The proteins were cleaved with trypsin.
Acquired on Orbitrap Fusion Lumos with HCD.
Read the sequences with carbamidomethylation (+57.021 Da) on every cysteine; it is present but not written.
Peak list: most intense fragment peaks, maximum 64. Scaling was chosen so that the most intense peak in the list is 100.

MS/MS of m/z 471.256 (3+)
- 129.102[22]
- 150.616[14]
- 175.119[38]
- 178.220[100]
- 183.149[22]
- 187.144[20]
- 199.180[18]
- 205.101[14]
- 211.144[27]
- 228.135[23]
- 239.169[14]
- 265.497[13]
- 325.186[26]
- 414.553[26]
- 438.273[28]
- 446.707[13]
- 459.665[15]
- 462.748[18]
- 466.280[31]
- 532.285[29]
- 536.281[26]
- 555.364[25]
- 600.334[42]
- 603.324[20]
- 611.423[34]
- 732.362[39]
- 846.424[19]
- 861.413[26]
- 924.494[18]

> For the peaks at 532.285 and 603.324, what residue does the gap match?
The separation is 71.039, consistent with alanine (A) at residue mass 71.037.

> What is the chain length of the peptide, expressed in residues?
A total of 11 residues.

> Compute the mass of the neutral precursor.
In daltons, 1410.746, from (m/z − 1.00728) × 3.

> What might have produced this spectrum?
LPLNIEEAK[GG]DR
Reliability: very high, 99%

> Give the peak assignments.
732.36: y5+
175.12: y1+
532.29: y3+
438.27: b4+
211.14: b2+
325.19: int(PLN)
861.41: y6+
183.15: a2+
603.32: y4+

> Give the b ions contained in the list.
b2 and b4.

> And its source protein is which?
Apoptotic protease-activating factor 1 (APAF1, O14727), residues 216 to 226.